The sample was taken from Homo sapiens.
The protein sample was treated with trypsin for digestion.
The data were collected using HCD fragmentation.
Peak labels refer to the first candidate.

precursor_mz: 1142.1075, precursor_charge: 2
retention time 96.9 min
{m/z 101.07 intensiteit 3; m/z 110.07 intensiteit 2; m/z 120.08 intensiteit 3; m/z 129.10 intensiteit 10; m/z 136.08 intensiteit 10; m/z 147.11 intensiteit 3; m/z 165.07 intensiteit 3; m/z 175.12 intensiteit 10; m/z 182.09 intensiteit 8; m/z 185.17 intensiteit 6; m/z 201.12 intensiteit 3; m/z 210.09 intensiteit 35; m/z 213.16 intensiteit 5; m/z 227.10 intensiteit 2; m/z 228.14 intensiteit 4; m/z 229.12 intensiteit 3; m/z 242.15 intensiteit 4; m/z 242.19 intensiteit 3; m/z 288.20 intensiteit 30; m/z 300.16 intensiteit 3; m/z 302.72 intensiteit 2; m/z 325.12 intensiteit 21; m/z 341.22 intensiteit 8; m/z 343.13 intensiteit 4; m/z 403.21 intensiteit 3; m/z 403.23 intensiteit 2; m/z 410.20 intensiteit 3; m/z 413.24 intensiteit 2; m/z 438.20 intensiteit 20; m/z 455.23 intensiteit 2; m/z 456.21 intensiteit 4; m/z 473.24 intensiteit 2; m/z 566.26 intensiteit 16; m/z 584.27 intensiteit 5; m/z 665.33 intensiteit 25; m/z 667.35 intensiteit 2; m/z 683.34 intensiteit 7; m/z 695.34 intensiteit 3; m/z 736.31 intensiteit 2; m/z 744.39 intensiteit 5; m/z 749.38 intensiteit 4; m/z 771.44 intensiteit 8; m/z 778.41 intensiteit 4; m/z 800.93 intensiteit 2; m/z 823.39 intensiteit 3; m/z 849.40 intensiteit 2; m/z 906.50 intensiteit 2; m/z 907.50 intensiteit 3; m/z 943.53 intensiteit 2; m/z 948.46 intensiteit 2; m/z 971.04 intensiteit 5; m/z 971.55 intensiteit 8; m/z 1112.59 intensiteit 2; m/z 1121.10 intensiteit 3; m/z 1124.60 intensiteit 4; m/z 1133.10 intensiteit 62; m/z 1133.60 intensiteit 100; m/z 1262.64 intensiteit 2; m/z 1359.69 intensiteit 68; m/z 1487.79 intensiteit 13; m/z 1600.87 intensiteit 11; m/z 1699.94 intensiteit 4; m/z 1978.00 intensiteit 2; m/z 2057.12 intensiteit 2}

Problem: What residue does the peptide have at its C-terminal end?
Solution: Arginine (R).

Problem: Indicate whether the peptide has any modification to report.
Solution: Yes - acetylation on the N-terminus.

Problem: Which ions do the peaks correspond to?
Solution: 1133.60 y9; 1359.69 y11; 1133.10 p-18^2; 210.09 b2-18; 288.20 y2; 665.33 b6-18; 325.12 b3-18; 438.20 b4-18; 566.26 b5-18; 1487.79 y12; 1600.87 y13; 136.08 immonium Y; 175.12 y1; 971.55 y16^2+i; 341.22 LQV internal; 683.34 b6; 185.17 VL-28 internal; 584.27 b5; 744.39 y12^2; 213.16 VL internal; 971.04 y16^2; 343.13 b3; 1699.94 y14; 228.14 QV internal; 456.21 b4; 242.15 LQ internal; 778.41 b7-18; 201.12 DL-28 internal; 907.50 y7; 695.34 y5; 101.07 immonium Q; 229.12 DL internal; 300.16 ADL internal; 242.19 LK internal; 403.23 y3; 1978.00 b17-18; 227.10 PE internal; 1262.64 y10; 800.93 y13^2

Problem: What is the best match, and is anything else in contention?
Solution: [+42.0106]-NADLQVLKPEPELVYEDLR (confidence 0.99)

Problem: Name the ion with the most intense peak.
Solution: m/z 1133.60, ion y9, the last 9 residues (PELVYEDLR), charge 1+.

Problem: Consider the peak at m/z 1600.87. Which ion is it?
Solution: The peak at m/z 1600.87 is the ion y13, which here means the last 13 residues (LKPEPELVYEDLR), charge 1+.

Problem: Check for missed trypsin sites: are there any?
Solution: No site was missed.

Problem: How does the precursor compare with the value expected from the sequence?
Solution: Theoretical m/z 1142.0970; mass error +9.2 ppm.